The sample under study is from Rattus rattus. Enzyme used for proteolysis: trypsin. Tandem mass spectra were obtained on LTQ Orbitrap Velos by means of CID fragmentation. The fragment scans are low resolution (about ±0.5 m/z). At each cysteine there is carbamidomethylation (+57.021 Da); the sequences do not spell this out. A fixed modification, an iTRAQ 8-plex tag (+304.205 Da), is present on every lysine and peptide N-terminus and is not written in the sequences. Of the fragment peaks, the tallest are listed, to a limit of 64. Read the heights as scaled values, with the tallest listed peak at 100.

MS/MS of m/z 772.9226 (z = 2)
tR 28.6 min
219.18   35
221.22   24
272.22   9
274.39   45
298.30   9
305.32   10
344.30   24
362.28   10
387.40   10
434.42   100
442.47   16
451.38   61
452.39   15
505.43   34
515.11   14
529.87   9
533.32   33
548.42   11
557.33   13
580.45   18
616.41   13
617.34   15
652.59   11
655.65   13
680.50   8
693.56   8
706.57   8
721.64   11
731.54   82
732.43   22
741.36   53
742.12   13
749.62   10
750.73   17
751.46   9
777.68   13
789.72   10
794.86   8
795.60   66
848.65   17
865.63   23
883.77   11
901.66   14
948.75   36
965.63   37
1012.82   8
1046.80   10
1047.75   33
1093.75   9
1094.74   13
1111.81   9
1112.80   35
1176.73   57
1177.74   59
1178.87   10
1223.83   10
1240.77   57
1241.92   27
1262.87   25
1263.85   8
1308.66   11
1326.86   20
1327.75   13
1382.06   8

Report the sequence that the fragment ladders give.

The precursor is at m/z 772.9226, its charge is 2+, and its neutral mass is 1543.831 Da.

y series, reading in from the C-terminus, initial value water plus a proton (19.018):
y1 451.38: +432.36 = K(+304.21)
y2 580.45: +129.07 = E
y3 693.56: +113.11 = L/I
y4 750.73: +57.17 = G
y5 865.63: +114.90 = D
y6 1012.82: +147.19 = possibly F, or M(+15.99)
y7 1111.81: +98.99 = V
Last y ion to whole peptide (MH+): 433.03 = E with the terminal +304.21

b ladder, read from the N-terminal end, beginning with a proton (1.007):
b1 434.42: +433.41 = E with the terminal +304.21
b2 533.32: +98.90 = V
b3 680.50: +147.18 = possibly F, or M(+15.99)
b4 795.60: +115.10 = D
b6 965.63: +170.03 = perhaps A + V, or G + L/I (order unknown)
b7 1094.74: +129.11 = E
What remains between the final b ion and the whole peptide (MH+, less water)? 432.09 = K(+304.21)

So far the sequence reads EV(147.18 Da)DGLEK, with masses in place of the unread parts. Mass does not tell L from I, so L stands for either.

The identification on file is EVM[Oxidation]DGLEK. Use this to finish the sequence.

147.18: M[Oxidation], 147.035 by calculation
Peptide mass: 1543.838 Da (calculated).

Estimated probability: 99%
Interpreted peaks:
y1	451.38
y2	580.45
y3	693.56
y4	750.73
y5	865.63
y6	1012.82
y7	1111.81
b1	434.42
b2	533.32
b3	680.50
b4	795.60
b6	965.63
b7	1094.74
y5-NH3	848.65
y7-H2O	1093.75
a2	505.43
a3	652.59
y1 M+1	452.39